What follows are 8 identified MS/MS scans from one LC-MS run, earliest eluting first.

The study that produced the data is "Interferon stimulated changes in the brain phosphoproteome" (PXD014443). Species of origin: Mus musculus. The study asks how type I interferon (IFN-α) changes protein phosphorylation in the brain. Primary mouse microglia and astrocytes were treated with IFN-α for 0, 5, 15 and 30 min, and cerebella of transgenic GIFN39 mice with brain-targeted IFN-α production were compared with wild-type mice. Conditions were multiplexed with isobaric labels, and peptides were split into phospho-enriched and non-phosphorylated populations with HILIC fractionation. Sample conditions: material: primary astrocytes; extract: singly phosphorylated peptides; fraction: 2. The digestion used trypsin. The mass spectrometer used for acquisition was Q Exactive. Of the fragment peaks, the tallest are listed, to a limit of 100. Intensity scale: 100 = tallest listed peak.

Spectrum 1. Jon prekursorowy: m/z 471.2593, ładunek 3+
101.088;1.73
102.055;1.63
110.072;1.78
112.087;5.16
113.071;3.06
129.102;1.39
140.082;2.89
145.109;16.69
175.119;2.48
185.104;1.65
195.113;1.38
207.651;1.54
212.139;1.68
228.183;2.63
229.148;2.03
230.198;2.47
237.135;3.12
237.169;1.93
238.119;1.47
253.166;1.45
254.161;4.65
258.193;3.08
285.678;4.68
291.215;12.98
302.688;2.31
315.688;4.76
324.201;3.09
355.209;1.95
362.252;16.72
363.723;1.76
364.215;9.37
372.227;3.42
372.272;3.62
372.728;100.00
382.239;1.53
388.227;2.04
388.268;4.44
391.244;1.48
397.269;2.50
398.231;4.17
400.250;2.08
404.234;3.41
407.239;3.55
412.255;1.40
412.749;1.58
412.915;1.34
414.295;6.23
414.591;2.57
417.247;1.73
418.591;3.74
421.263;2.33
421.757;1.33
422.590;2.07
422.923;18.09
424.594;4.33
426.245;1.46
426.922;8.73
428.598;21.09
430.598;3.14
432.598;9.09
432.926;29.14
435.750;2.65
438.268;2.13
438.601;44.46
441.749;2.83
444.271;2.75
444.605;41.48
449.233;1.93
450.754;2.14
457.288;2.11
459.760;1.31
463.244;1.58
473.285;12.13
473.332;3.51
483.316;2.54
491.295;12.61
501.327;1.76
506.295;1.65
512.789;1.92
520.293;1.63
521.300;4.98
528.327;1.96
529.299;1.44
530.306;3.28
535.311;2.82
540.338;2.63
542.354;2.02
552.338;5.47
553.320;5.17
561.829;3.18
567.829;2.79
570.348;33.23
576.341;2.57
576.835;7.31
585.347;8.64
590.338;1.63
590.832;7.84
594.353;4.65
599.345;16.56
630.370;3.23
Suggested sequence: (itraq4)-IRSS(ph)PREAK(itraq4), probability 0.99
Bond coverage: 8 of 8
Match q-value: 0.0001
Source protein: Nuclear ubiquitous casein and cyclin-dependent kinase substrate 1 (Nucks1, Q80XU3)
Location: 37-45
Protein's organism: Mus musculus
Order not fixed by the main ion series: none
Peak identities: 372.728 (y5++); 438.601 (precursor-H3PO4+++); 570.348 (b4-H3PO4); 362.252 (y2); 145.109 (whole tag); 291.215 (y1); 491.295 (y3); 473.285 (y3-H2O); 364.215 (y5-NH3++); 414.295 (b2); 112.087 (immonium R-NH3); 315.688 (y4-NH3++); 285.678 (b4-H3PO4++); 254.161 (PR internal); 407.239 (y6-H3PO4++); 473.332 (a3); 630.370 (y4-NH3); 324.201 (y4++); 258.193 (b1); 483.316 (b3-H2O); 397.269 (b2-NH3); 230.198 (a1); 450.754 (y7-H3PO4++); 501.327 (b3); 363.723 (y5-H2O++); 102.055 (immonium E); 207.651 (b2++); 412.255 (b6-H3PO4++)

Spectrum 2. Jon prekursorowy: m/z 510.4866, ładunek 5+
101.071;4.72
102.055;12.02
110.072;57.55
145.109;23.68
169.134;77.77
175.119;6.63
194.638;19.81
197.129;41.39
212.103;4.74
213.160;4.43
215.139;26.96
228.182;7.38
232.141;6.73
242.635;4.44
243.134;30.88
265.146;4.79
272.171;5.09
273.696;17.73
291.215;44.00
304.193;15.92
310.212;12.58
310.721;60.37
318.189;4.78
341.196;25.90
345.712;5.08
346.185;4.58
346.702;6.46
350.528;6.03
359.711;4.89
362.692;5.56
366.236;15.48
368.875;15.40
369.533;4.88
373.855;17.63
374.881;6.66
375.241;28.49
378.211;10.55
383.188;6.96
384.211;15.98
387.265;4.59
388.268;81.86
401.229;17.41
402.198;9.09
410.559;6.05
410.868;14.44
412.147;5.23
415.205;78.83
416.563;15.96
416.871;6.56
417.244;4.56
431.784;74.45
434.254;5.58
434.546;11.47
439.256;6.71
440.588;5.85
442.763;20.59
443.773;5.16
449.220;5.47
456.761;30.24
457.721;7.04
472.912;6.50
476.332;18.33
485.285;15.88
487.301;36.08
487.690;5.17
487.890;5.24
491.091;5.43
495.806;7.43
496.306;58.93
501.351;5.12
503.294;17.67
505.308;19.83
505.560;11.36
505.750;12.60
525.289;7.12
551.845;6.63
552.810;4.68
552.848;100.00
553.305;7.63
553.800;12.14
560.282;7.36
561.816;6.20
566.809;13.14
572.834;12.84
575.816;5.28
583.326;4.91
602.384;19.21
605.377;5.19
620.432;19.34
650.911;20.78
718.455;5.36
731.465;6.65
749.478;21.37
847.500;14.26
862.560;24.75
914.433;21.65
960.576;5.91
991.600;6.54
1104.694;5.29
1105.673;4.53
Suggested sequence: (itraq4)-SNS(ph)PQK(itraq4)HTPVLELEGK(itraq4)K(itraq4), probability 0.99
Bond coverage: 12 of 16
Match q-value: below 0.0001
Source protein: Adenylyl cyclase-associated protein 2 (Cap2, Q9CYT6)
Location: 314-330
Protein's organism: Mus musculus
Order not fixed by the main ion series: S3-K6, G15-K16
Peak identities: 552.848 (y7++); 415.205 (b3-H3PO4); 169.134 (PV-CO internal); 431.784 (y5++); 310.721 (y3++); 496.306 (y6++); 110.072 (immonium H); 291.215 (y1); 197.129 (PV internal); 487.301 (y6-H2O++); 243.134 (LE internal); 456.761 (b6-H3PO4++); 375.241 (y4++); 215.139 (LE-CO internal); 862.560 (y5); 145.109 (whole tag); 749.478 (y4); 650.911 (y9++); 620.432 (y3); 602.384 (y8++); 273.696 (y2-NH3++); 366.236 (y4-H2O++); 505.750 (b6++); 310.212 (PVL internal); 102.055 (immonium E); 525.289 (b7-H3PO4++); 383.188 (b7+++); 232.141 (b1); 439.256 (PVLE internal); 731.465 (y4-H2O); 416.871 (b8+++); 991.600 (y6); 449.220 (b9+++); 1104.694 (y7); 575.816 (b8-H3PO4++); 318.189 (a2); 101.071 (immonium Q); 346.185 (b2); 213.160 (VL internal)

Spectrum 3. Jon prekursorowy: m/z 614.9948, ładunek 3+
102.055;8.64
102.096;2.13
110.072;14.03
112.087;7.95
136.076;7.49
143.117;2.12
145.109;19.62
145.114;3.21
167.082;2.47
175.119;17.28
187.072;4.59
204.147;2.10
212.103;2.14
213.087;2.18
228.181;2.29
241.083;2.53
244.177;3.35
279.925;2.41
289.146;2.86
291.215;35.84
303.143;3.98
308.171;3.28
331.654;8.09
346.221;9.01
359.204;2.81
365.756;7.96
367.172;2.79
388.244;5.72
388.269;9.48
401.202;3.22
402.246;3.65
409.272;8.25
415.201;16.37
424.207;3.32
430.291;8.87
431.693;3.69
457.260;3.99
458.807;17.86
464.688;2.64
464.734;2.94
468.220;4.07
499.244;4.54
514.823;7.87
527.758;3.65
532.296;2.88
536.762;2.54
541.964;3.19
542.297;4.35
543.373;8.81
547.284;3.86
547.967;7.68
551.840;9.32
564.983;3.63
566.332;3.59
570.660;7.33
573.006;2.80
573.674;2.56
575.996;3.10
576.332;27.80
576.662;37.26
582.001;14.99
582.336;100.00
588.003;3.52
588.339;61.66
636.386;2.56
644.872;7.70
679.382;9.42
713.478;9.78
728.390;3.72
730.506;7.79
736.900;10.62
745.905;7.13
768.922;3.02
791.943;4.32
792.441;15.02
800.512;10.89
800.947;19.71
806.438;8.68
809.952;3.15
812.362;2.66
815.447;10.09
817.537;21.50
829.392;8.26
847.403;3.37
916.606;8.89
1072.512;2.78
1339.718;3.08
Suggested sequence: (itraq4)-SRS(ph)GEGEVSGLLRK(itraq4), probability 0.95
Bond coverage: 7 of 13
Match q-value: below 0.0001
Source protein: Transcription intermediary factor 1-beta (Trim28, Q62318)
Location: 471-484
Protein's organism: Mus musculus
Order not fixed by the main ion series: S1-R2, G4-E5, G6-E7, G10-R13
Peak identities: 582.336 (precursor-H3PO4+++); 291.215 (y1); 817.537 (y6); 145.109 (whole tag); 458.807 (y7++); 415.201 (b7-H3PO4++); 800.512 (y6-NH3); 713.478 (y5-NH3); 679.382 (y12-H3PO4++); 551.840 (y9++); 916.606 (y7); 430.291 (y2-NH3); 543.373 (y3-NH3); 102.055 (immonium E); 829.392 (b7-H3PO4); 409.272 (y6++); 365.756 (y5++); 112.087 (immonium R-NH3); 730.506 (y5); 644.872 (y11++); 388.244 (b2); 187.072 (GE internal); 457.260 (b3-H3PO4); 464.734 (b8-H3PO4++); 1072.512 (b10-H3PO4); 536.762 (b10-H3PO4++); 204.147 (a1)

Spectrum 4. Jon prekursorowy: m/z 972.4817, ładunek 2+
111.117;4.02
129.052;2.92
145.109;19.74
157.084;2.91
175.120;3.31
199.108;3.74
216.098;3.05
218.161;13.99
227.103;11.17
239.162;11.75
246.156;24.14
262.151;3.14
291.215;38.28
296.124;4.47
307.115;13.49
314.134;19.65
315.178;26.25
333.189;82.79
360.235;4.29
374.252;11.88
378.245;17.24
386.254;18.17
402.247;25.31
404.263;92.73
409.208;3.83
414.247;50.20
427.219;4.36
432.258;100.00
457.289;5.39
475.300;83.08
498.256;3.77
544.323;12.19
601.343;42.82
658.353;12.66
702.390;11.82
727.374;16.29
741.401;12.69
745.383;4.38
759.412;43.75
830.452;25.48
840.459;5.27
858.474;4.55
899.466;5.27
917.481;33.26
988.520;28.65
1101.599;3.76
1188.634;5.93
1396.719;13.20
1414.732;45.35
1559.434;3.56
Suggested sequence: (itraq4)-TSVPESIASAGTGS(ph)PSK(itraq4), probability 0.99
Bond coverage: 9 of 16
Source protein: LIM and calponin homology domains-containing protein 1 (Limch1, Q3UH68)
Location: 510-526
Protein's organism: Mus musculus
Order not fixed by the main ion series: P4-E5, A8-S14
Peak identities: 432.258 (b3); 404.263 (a3); 475.300 (y3); 333.189 (b2); 414.247 (b3-H2O); 1414.732 (y14-H3PO4); 759.412 (y7-H3PO4); 601.343 (y5-H3PO4); 291.215 (y1); 917.481 (y9-H3PO4); 988.520 (y10-H3PO4); 315.178 (b2-H2O); 830.452 (y8-H3PO4); 246.156 (b1); 145.109 (whole tag); 314.134 (PES internal); 378.245 (y2); 727.374 (b6-H2O); 218.161 (a1); 658.353 (b5); 544.323 (y4-H3PO4); 702.390 (y6-H3PO4); 227.103 (PE internal); 1188.634 (y12-H3PO4); 457.289 (y3-H2O); 840.459 (b7-H2O); 858.474 (b7); 296.124 (PES-H2O internal); 745.383 (b6); 427.219 (PESI internal); 360.235 (y2-H2O); 498.256 (PESIA internal); 1101.599 (y11-H3PO4); 199.108 (PE-CO internal); 216.098 (SAG internal)

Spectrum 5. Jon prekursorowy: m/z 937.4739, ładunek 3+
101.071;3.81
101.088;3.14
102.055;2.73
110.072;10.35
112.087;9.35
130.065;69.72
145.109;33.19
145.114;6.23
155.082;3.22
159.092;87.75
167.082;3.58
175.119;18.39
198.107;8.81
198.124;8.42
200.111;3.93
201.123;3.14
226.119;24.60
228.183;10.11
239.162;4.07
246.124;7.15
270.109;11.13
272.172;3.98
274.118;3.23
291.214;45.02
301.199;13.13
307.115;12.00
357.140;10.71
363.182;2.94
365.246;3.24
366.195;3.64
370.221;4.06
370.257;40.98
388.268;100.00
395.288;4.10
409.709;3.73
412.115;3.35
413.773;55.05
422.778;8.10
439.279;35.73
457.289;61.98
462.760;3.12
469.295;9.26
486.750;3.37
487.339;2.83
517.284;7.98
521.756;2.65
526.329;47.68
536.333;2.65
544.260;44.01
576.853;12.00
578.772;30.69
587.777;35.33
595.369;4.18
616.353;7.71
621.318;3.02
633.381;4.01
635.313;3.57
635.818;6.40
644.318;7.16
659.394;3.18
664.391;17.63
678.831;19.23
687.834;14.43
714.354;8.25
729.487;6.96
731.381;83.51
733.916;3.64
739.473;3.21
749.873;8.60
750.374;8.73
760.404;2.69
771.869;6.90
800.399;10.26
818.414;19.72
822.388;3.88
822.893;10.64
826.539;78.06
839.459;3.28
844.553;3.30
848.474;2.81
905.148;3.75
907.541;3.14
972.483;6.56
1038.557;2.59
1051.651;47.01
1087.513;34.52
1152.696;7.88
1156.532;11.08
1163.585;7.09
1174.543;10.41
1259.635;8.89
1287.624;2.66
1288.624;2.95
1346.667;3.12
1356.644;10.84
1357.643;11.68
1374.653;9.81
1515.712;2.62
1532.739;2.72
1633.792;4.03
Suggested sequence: (itraq4)-RSEVDSPGDSLSWTPQPK(itraq4)S(ph)PK(itraq4), probability 0.99
Bond coverage: 12 of 20
Order not fixed by the main ion series: R1-E3, P7-G8, W13-Q16, P17-S19
Peak identities: 388.268 (y2); 159.092 (immonium W); 731.381 (b5); 826.539 (y5-H3PO4); 457.289 (y3-H3PO4); 413.773 (y5-H3PO4++); 526.329 (y7-H3PO4++); 1051.651 (y7-H3PO4); 291.214 (y1); 544.260 (b9++); 370.257 (y2-H2O); 587.777 (b10++); 1087.513 (b9); 145.109 (whole tag); 578.772 (b10-H2O++); 226.119 (PQ internal); 818.414 (b6); 678.831 (b12-H2O++); 687.834 (b12++); 576.853 (y8-H3PO4++); 1357.643 (b12-NH3); 270.109 (PGD internal); 1156.532 (b10-H2O); 1356.644 (b12-H2O); 357.140 (DSPG internal); 822.893 (b14-NH3++); 1174.543 (b10); 800.399 (b6-H2O); 1374.653 (b12); 112.087 (immonium R-NH3); 1259.635 (a11); 198.124 (PQ-CO internal); 714.354 (b5-NH3); 517.284 (b3); 1152.696 (y8-H3PO4); 616.353 (b4); 644.318 (b11++); 246.124 (SW-CO internal); 729.487 (y4-H3PO4); 771.869 (b13-H2O++); 972.483 (b8); 595.369 (PQPK(itraq4) internal); 822.388 (b14-H2O++); 101.071 (immonium Q); 409.709 (b6++); 366.195 (b5++); 635.313 (b11-H2O++); 486.750 (b8++); 365.246 (y4-H3PO4++); 274.118 (SW internal); 155.082 (PG internal); 201.123 (SL internal); 462.760 (y5++); 1346.667 (a12); 1288.624 (b11 isotope); 102.055 (immonium E); 1287.624 (b11)

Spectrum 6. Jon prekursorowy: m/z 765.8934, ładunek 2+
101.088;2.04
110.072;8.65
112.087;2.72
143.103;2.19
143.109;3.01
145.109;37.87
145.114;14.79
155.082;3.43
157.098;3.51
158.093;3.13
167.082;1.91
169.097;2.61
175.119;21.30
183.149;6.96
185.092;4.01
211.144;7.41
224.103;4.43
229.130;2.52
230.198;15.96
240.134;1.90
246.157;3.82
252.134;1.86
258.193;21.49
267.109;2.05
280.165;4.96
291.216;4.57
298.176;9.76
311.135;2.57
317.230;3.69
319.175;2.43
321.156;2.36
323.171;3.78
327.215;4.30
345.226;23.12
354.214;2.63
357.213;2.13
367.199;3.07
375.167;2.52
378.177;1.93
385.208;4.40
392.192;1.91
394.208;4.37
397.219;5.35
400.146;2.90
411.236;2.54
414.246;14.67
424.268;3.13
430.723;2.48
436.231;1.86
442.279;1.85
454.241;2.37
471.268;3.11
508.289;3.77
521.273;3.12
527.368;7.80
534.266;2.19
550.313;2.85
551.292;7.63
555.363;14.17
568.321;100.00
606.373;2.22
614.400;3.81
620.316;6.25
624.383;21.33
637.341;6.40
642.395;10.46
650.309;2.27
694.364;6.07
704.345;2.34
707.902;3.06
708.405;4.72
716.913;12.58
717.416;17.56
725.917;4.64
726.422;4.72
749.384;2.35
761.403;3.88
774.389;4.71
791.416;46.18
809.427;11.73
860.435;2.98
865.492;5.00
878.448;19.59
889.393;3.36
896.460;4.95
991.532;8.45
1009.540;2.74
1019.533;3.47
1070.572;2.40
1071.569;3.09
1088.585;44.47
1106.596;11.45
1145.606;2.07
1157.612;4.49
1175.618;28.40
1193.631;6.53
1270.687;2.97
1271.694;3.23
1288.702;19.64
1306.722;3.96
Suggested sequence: (itraq4)-LSPLSPGS(ph)PGPAAR, probability 0.99
Bond coverage: 10 of 13
Source protein: Zinc finger protein AEBP2 (Aebp2, Q9Z248)
Location: 17-30
Protein's organism: Mus musculus
Order not fixed by the main ion series: P6-S8, P11-A12
Peak identities: 568.321 (y6); 791.416 (y9-H3PO4); 1088.585 (y12-H3PO4); 145.109 (whole tag); 1175.618 (y13-H3PO4); 345.226 (b2); 258.193 (b1); 624.383 (b5-H2O); 175.119 (y1); 878.448 (y10-H3PO4); 717.416 (precursor-H3PO4++ isotope); 230.198 (a1); 414.246 (y4); 555.363 (b4); 716.913 (precursor-H3PO4++); 642.395 (b5); 298.176 (SPL internal); 991.532 (y11-H3PO4); 527.368 (a4); 551.292 (y6-NH3); 211.144 (PL internal); 183.149 (PL-CO internal); 637.341 (y7-H3PO4); 694.364 (y8-H3PO4); 397.219 (y4-NH3); 865.492 (b8-H3PO4); 280.165 (SPL-H2O internal); 385.208 (SPLS internal); 394.208 (PGPAA internal); 327.215 (b2-H2O); 185.092 (SP internal); 246.157 (y2); 614.400 (a5); 323.171 (PGPA internal); 317.230 (a2); 157.098 (SP-CO internal); 155.082 (PG internal); 889.393 (y9); 158.093 (y1-NH3); 424.268 (b3-H2O); 471.268 (y5); 112.087 (immonium R-NH3); 169.097 (PA internal); 229.130 (y2-NH3); 319.175 (y7-H3PO4++); 454.241 (y5-NH3); 167.082 (SP-H2O internal); 240.134 (PAA internal); 252.134 (PGP internal); 442.279 (b3)

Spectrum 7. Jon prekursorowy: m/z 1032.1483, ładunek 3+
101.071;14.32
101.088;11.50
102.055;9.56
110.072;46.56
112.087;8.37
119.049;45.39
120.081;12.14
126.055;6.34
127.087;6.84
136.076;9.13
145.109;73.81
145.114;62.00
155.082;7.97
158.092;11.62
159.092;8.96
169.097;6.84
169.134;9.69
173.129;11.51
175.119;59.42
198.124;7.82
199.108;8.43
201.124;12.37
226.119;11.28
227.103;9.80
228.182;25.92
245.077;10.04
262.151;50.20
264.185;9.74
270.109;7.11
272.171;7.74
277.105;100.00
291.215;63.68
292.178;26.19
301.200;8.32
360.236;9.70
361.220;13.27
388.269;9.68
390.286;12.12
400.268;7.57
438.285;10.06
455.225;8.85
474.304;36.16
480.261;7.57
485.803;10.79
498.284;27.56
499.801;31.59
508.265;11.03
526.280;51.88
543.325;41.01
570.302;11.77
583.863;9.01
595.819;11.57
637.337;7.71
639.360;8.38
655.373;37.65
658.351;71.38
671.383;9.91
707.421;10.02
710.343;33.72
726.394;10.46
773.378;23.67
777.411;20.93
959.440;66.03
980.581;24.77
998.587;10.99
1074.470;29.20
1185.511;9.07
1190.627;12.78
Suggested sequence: (itraq4)-FSFLSK(itraq4)PVDENNQQDGEDDS(ph)LVSR, probability 0.99
Bond coverage: 10 of 23
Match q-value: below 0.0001
Source protein: Nuclear pore complex protein Nup98-Nup96 (Nup98, Q6PFD9)
Location: 634-657
Protein's organism: Mus musculus
Order not fixed by the main ion series: S2-F3, P7-D9, E10-S20
Peak identities: 145.109 (whole tag); 658.351 (y6-H3PO4); 959.440 (y9-H3PO4); 175.119 (y1); 526.280 (b3); 262.151 (y2); 543.325 (y5-H3PO4); 655.373 (b9++); 474.304 (y4); 499.801 (b6++); 1074.470 (y10-H3PO4); 498.284 (a3); 292.178 (b1); 980.581 (b6-H2O); 773.378 (y7-H3PO4); 101.071 (immonium Q); 361.220 (y3); 201.124 (LS internal); 120.081 (immonium F); 158.092 (y1-NH3); 173.129 (LS-CO internal); 508.265 (b3-H2O); 998.587 (b6); 726.394 (b5); 245.077 (DE internal); 264.185 (a1); 360.236 (SK(itraq4) internal); 102.055 (immonium E); 639.360 (b4); 112.087 (immonium R-NH3)

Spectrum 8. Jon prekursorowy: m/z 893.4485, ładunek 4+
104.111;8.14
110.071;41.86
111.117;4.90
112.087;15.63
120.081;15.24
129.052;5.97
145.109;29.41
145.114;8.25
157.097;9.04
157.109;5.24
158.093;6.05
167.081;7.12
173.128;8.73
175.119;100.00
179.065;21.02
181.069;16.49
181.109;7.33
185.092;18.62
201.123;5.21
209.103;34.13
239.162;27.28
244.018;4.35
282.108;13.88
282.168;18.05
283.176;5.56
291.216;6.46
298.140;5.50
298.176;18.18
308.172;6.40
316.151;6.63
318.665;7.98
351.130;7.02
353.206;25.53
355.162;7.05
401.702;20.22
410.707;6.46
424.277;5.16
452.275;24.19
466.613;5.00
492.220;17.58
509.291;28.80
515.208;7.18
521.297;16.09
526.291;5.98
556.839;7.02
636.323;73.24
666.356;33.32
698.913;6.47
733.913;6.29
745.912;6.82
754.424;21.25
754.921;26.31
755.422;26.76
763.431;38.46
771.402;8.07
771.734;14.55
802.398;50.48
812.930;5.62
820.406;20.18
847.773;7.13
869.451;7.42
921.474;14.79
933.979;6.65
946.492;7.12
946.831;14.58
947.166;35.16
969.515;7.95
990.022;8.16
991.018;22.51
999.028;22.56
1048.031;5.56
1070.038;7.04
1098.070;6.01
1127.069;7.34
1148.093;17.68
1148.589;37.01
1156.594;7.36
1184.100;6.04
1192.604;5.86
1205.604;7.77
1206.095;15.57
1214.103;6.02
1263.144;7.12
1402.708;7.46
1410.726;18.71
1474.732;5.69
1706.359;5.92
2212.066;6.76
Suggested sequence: (itraq4)-HAVS(ph)DPSILDSLDLNEDEREVLINNINRR, probability 0.85
Bond coverage: 10 of 28
Source protein: Eukaryotic translation initiation factor 2 subunit 1 (Eif2s1, Q6ZWX6)
Location: 155-183
Protein's organism: Mus musculus
Order not fixed by the main ion series: S4-D5, P6-L9, S11-D13, L14-D17, R19-R28
Peak identities: 175.119 (y1); 636.323 (b5-H3PO4); 110.071 (immonium H); 763.431 (y12++); 1148.589 (y19-NH3++ isotope); 947.166 (y24+++ 2nd isotope); 666.356 (y16+++); 145.109 (whole tag); 509.291 (y12+++); 755.422 (y12-NH3++ isotope); 754.921 (y12-NH3++); 353.206 (b2); 452.275 (b3); 999.028 (y16++); 754.424 (y12-H2O++); 820.406 (b7-H3PO4); 1410.726 (y24-NH3++); 185.092 (PS internal); 298.176 (PSI internal); 282.168 (b1); 1148.093 (y19-NH3++); 521.297 (b4-H3PO4); 112.087 (immonium R-NH3); 1206.095 (y20-NH3++ isotope); 946.831 (y24+++ isotope); 771.734 (y19+++ isotope); 157.097 (PS-CO internal); 173.128 (SI-CO internal); 990.022 (y16-H2O++); 771.402 (y19+++); 318.665 (b5-H3PO4++); 1205.604 (y20-NH3++); 1156.594 (y19++); 946.492 (y24+++); 167.081 (PS-H2O internal); 933.979 (y15-NH3++); 316.151 (LDS internal); 698.913 (y11++); 410.707 (b7-H3PO4++); 158.093 (y1-NH3); 1214.103 (y20++); 526.291 (PSILD internal); 1048.031 (y17-NH3++); 298.140 (LDS-H2O internal); 157.109 (y1-H2O); 201.123 (SI internal); 424.277 (a3)